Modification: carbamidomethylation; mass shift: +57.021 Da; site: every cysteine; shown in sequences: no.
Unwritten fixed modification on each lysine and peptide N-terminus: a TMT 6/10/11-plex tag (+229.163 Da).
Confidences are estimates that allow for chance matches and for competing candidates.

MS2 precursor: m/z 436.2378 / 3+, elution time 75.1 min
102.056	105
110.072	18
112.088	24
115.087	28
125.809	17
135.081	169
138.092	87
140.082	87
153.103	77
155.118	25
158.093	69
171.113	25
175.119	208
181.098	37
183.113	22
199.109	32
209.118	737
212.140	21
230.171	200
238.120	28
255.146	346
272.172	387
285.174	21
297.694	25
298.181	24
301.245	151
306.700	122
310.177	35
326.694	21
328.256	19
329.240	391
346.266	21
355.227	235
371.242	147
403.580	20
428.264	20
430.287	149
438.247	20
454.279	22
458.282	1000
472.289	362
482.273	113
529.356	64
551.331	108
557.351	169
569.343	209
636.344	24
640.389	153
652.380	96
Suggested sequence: VEVT[+79.9663]PTVPR 0.99
Modified residues: phosphorylation on T4 | Calculated mass: 1305.6897 Da | Cleavages seen: 8 of 8 | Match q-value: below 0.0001 | Protein's organism: Mus musculus | Precursor neutral mass: 1305.692 Da | Residues the ladder does not order: none
Peaks accounted for:
102.056 imm E
112.088 imm R-NH3
158.093 y1-NH3
171.113 internal PT-CO
175.119 y1
181.098 internal PT-H2O
199.109 internal PT
230.171 intact tag
255.146 y2-NH3
272.172 y2
285.174 y5++
301.245 a1
326.694 y6-H3PO4++
329.240 b1
371.242 y3
403.580 precursor-H3PO4+++
430.287 a2
454.279 y4-H2O
458.282 b2
472.289 y4
529.356 a3
551.331 y5-H2O
557.351 b3
569.343 y5
640.389 b4-H3PO4
652.380 y6-H3PO4

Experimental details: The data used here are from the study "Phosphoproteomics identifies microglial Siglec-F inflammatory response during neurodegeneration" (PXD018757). The sample was sourced from Mus musculus. Proteins were subjected to digestion with trypsin. Fragmentation by HCD.